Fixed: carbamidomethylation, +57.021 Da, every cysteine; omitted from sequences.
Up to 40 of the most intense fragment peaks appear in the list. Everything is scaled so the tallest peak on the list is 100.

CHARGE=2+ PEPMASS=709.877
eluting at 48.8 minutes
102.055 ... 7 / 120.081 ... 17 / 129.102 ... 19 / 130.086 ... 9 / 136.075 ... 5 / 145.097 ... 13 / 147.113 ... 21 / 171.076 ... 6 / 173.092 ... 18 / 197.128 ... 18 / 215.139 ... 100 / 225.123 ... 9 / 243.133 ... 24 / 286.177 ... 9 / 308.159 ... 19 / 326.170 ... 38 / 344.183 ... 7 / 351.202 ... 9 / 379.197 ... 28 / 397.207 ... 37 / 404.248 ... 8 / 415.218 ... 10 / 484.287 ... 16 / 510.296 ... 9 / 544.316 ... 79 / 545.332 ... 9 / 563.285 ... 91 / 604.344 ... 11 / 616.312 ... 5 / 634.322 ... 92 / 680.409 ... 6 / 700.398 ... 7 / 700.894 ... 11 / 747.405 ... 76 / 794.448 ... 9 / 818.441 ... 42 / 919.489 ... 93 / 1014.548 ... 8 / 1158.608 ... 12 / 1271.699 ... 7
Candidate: Q[+0.9840]KEITALAPSTMK
Confidence: likely
Competing matches: QKEITALAPSTMK with an M+1 precursor [long shot]
Ion assignments (first sequence):
102.055 ... 7 "a1" / 120.081 ... 17 "unassigned" / 129.102 ... 19 "y1-H2O" / 130.086 ... 9 "y1-NH3" / 136.075 ... 5 "unassigned" / 145.097 ... 13 "int TA-CO" / 147.113 ... 21 "y1" / 171.076 ... 6 "unassigned" / 173.092 ... 18 "int TA" / 197.128 ... 18 "int IT-H2O" / 215.139 ... 100 "int IT" / 225.123 ... 9 "int EI-H2O" / 243.133 ... 24 "int EI" / 286.177 ... 9 "int ITA" / 308.159 ... 19 "unassigned" / 326.170 ... 38 "int EIT-H2O" / 344.183 ... 7 "int EIT" / 351.202 ... 9 "unassigned" / 379.197 ... 28 "y3" / 397.207 ... 37 "unassigned" / 404.248 ... 8 "unassigned" / 415.218 ... 10 "int EITA" / 484.287 ... 16 "unassigned" / 510.296 ... 9 "unassigned" / 544.316 ... 79 "unassigned" / 545.332 ... 9 "unassigned" / 563.285 ... 91 "y5" / 604.344 ... 11 "unassigned" / 616.312 ... 5 "y6-H2O" / 634.322 ... 92 "y6" / 680.409 ... 6 "unassigned" / 700.398 ... 7 "unassigned" / 700.894 ... 11 "unassigned" / 747.405 ... 76 "y7" / 794.448 ... 9 "unassigned" / 818.441 ... 42 "y8" / 919.489 ... 93 "y9" / 1014.548 ... 8 "unassigned" / 1158.608 ... 12 "unassigned" / 1271.699 ... 7 "y12-H2O"

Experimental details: organism=Homo sapiens. The method of fragmentation was HCD.